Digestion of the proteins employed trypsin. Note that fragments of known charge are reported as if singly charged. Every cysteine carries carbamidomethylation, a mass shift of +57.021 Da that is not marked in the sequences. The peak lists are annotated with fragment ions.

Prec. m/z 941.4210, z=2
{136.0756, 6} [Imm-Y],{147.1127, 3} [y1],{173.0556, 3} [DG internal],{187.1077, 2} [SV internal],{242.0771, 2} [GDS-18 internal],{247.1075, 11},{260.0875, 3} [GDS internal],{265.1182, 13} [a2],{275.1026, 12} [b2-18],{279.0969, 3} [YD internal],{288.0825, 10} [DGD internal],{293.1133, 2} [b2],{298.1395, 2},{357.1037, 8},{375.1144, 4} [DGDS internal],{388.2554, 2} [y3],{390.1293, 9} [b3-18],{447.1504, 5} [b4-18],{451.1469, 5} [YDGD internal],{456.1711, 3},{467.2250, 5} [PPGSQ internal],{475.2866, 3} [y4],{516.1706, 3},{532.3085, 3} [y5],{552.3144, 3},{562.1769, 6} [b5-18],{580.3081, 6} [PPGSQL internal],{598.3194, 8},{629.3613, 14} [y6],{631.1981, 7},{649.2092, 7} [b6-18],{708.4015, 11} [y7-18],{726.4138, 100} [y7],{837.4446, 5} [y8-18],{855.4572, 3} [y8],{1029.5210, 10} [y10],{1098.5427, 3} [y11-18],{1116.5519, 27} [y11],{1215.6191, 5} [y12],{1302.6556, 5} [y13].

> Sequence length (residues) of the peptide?
18 residues long.

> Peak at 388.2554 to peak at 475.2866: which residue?
Observed 87.0312, residue mass 87.0320, matched to serine (S).

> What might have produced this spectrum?
EYDGDSVSSSEPPGSQLK
Conf.: 99%

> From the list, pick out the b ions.
b2.

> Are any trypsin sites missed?
The peptide contains none.

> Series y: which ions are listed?
y1, y3, y4, y5, y6, y7, y8, y10, y11, y12 and y13.

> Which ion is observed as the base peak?
m/z 726.4138: y7, the last 7 residues (PPGSQLK), charge 1+.